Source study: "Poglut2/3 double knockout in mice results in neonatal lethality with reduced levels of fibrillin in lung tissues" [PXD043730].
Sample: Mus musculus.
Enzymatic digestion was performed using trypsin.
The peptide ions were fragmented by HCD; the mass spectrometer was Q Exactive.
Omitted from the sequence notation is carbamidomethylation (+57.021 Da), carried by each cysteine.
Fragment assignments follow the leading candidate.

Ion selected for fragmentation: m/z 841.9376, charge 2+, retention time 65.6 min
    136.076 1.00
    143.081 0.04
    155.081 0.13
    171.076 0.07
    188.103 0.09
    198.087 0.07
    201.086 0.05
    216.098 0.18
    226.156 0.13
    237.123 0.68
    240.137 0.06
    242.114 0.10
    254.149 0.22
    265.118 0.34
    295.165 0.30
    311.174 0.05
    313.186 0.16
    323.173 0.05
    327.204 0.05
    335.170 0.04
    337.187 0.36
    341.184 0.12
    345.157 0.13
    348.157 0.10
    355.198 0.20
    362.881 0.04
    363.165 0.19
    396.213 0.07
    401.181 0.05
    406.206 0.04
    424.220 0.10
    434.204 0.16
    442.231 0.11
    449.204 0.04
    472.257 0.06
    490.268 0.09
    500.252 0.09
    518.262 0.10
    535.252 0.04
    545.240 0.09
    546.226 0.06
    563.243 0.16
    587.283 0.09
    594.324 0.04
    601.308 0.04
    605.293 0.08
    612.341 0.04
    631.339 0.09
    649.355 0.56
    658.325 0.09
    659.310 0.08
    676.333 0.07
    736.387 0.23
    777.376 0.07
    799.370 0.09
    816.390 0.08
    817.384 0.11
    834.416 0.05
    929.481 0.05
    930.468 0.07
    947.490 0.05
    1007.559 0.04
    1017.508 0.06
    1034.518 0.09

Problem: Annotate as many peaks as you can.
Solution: y2 +YL 295.165; y3 +T 396.213; y6 +PGV 649.355; y7 +S 736.387; b2 +NT 216.098; b3 +F 363.165; b4 +A 434.204; b5 +E 563.243; b6 +I 676.333; b7 +T 777.376; b9 +GL 947.490; b10 +S 1034.518; y6-H2O 631.339; b2-H2O 198.087; b3-H2O 345.157; b5-H2O 545.240; b5-NH3 546.226; b6-H2O 658.325; b6-NH3 659.310; b8-H2O 816.390; b8-NH3 817.384; b9-H2O 929.481; b9-NH3 930.468; a2 188.103; a3 335.170; a4 406.206; a5 535.252; int PG 155.081; int AE 201.086; int TY-CO 237.123; int SPG 242.114; int PGV 254.149; int TY 265.118; int SPGV 341.184; int FAE 348.157; int GLSP 355.198; int TFAE 449.204; int PGVTY 518.262; imm Y 136.076

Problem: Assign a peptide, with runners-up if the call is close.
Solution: NTFAEITGLSPGVTYL
Certainty: 99%
Could also be: none in contention

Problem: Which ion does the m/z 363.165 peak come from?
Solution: Identity of m/z 363.165: b3 - the first 3 residues (NTF), charge 1+.

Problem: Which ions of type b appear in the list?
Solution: b2, b3, b4, b5, b6, b7, b9 and b10.

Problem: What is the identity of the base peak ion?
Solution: The peak at m/z 136.076 belongs to imm Y, i.e. the immonium ion of tyrosine.